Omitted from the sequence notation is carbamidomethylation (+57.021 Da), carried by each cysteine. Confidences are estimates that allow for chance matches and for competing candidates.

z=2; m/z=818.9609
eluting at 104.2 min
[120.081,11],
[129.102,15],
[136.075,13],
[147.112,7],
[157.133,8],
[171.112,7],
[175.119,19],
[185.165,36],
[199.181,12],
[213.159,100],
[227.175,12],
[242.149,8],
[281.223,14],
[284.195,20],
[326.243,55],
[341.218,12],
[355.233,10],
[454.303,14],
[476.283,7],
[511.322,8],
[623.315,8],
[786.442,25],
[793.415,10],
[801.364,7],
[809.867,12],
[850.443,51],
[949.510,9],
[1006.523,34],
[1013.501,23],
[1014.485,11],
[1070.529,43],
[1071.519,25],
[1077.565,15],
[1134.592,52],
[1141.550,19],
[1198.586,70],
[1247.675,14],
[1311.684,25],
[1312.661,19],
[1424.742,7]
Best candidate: IVILGAGYGGLM(ox)TVTR
Assignment confidence: 0.99
Competing matches: n/a
Modifications: oxidation on M12
Calculated mass: 1635.9018 Da
Intensity explained: 81%
Bond coverage: 11 of 15
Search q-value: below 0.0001
Protein: NAD-disulfide oxidoreductase (BATR1942_13880, A0ABM5M0M1)
Organism: Bacillus atrophaeus
Order taken from the database: I1-V2, G10-L11, T13-T15
What each peak is:
[120.081,11] "unassigned",
[129.102,15] "unassigned",
[136.075,13] "immonium Y",
[147.112,7] "unassigned",
[157.133,8] "unassigned",
[171.112,7] "int. LG",
[175.119,19] "y1",
[185.165,36] "a2",
[199.181,12] "int. IL-CO",
[213.159,100] "b2",
[227.175,12] "int. IL",
[242.149,8] "int. LGA",
[281.223,14] "unassigned",
[284.195,20] "int. ILG",
[326.243,55] "b3",
[341.218,12] "unassigned",
[355.233,10] "int. ILGA",
[454.303,14] "unassigned",
[476.283,7] "y4",
[511.322,8] "unassigned",
[623.315,8] "y5",
[786.442,25] "y8-CH4SO",
[793.415,10] "y7",
[801.364,7] "unassigned",
[809.867,12] "unassigned",
[850.443,51] "y8",
[949.510,9] "y9-CH4SO",
[1006.523,34] "y10-CH4SO",
[1013.501,23] "y9",
[1014.485,11] "unassigned",
[1070.529,43] "y10",
[1071.519,25] "unassigned",
[1077.565,15] "y11-CH4SO",
[1134.592,52] "y12-CH4SO",
[1141.550,19] "y11",
[1198.586,70] "y12",
[1247.675,14] "y13-CH4SO",
[1311.684,25] "y13",
[1312.661,19] "unassigned",
[1424.742,7] "y14"

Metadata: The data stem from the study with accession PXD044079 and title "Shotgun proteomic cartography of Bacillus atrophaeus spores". In terms of species, the sample is from Bacillus atrophaeus ATCC 9372. Experimental condition: strain: ATCC 9372; material: spores; extract: SDS-PAGE single band, trypsin digest. Enzymatic digestion was performed using trypsin. Instrument of acquisition: Q Exactive HF.